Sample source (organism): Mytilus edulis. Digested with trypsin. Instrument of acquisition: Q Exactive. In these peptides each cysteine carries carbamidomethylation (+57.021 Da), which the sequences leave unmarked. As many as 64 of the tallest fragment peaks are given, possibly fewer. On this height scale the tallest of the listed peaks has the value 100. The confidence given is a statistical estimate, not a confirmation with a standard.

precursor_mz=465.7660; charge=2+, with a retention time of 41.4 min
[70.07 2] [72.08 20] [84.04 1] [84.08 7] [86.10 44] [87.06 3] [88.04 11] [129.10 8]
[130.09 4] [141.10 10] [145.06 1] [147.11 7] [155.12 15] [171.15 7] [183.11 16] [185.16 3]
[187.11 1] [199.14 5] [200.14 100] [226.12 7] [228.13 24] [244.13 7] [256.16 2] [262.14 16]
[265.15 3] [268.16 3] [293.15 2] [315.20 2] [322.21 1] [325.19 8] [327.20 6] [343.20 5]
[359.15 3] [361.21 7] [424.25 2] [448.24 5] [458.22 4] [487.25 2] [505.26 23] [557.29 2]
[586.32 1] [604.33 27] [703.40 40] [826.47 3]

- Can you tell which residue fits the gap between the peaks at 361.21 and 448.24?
  The step is 87.03; serine (S) has residue mass 87.03 and matches it.

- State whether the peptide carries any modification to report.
  No.

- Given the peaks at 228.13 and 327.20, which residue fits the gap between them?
  Spacing 99.07 -> valine (V), residue mass 99.07.

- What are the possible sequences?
  NIVVGSVDK
Certainty: 99%

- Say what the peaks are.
  72.08 [imm V]; 84.08 [imm K-NH3]; 86.10 [imm L/I]; 87.06 [a1]; 88.04 [imm D]; 129.10 [y1-H2O]; 130.09 [y1-NH3]; 145.06 [internal GS]; 147.11 [y1]; 171.15 [internal VV-CO]; 187.11 [internal SV]; 199.14 [internal VV]; 200.14 [a2]; 228.13 [b2]; 244.13 [y2-H2O]; 256.16 [internal VVG]; 262.14 [y2]; 327.20 [b3]; 343.20 [y3-H2O]; 359.15 [internal GSVD]; 361.21 [y3]; 448.24 [y4]; 487.25 [y5-H2O]; 505.26 [y5]; 586.32 [y6-H2O]; 604.33 [y6]; 703.40 [y7]

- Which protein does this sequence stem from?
  Myb/SANT-like DNA-binding domain-containing protein (MEDL_10531, A0A8S3QGY5), residues 317 to 325 (shared; other genes: 2).

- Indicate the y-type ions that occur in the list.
  y1, y2, y3, y4, y5, y6 and y7.

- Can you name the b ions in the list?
  b2 and b3.

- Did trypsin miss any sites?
  No site was missed.